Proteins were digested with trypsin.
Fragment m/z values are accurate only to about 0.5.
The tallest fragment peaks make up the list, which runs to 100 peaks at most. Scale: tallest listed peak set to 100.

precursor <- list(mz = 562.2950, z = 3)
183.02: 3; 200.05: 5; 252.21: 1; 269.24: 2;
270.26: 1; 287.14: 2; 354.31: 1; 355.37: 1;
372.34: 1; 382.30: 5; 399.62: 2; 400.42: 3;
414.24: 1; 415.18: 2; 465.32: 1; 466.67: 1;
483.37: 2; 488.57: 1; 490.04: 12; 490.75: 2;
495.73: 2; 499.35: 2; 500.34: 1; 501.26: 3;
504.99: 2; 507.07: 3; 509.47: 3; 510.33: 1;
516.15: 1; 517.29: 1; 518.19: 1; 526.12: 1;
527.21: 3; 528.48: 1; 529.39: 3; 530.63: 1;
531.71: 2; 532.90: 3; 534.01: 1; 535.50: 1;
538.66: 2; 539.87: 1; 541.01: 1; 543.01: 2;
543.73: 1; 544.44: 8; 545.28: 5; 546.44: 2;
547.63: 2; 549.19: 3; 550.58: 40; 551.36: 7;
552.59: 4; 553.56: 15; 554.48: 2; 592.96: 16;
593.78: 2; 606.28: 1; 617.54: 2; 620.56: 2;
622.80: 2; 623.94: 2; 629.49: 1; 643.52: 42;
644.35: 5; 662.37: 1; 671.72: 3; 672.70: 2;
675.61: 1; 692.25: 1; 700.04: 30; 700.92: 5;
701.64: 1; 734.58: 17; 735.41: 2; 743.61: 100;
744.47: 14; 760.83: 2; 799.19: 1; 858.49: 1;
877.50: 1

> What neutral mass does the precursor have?
(m/z − 1.00728) × 3 = 1683.863 Da.

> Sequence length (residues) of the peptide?
16 residues long.

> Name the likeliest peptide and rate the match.
AQSITGDRPANQTGIR
ID confidence: firm, 99%
Next best: -

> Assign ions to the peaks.
| m/z | ion |
|---|---|
| 743.61 | y14++ |
| 643.52 | y12++ |
| 700.04 | y13++ |
| 734.58 | y14-H2O++ |
| 592.96 | y11++ |
| 490.04 | y14-H2O+++ or b10-H2O++ |
| 200.05 | b2 |
| 382.30 | b4-H2O |
| 507.07 | y9++ |
| 501.26 | b5 |
| 183.02 | b2-NH3 |
| 415.18 | b8++ |
| 499.35 | b10++ |

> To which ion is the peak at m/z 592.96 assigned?
The ion y11++ accounts for m/z 592.96: the last 11 residues (GDRPANQTGIR), charge 2+.

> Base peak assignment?
The signal at m/z 743.61 is annotated y14++: the last 14 residues (SITGDRPANQTGIR), charge 2+.